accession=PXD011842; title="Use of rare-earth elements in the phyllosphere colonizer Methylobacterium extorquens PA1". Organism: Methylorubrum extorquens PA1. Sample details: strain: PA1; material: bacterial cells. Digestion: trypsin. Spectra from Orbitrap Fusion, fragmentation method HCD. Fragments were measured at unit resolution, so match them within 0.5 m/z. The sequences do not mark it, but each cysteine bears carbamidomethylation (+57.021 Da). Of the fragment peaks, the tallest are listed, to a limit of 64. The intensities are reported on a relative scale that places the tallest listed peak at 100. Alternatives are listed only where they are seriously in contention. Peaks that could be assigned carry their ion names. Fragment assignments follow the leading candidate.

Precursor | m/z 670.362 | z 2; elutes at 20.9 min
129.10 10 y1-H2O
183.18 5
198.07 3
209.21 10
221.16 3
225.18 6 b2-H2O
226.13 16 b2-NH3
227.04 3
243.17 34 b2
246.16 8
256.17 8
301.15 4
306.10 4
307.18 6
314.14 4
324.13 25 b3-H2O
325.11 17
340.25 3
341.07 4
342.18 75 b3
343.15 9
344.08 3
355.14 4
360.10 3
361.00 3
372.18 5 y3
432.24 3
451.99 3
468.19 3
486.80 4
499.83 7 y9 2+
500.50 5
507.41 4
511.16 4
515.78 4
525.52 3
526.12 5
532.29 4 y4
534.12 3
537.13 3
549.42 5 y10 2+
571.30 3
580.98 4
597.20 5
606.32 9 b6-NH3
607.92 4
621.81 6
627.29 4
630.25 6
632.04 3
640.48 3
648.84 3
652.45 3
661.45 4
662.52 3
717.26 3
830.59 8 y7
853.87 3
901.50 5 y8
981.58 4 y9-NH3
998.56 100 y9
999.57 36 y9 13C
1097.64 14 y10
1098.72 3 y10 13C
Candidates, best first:
- NKVPALNACPQK: 0.99
PTMs: only the fixed ones; Elemental formula: C57H98N18O17S; Theoretical neutral mass: 1338.7078 Da; Intensity explained: 64%; Cleavages seen: 6 of 11; Protein: Small ribosomal subunit protein uS12 (rpsL, A9W4P6); Residues: 19-30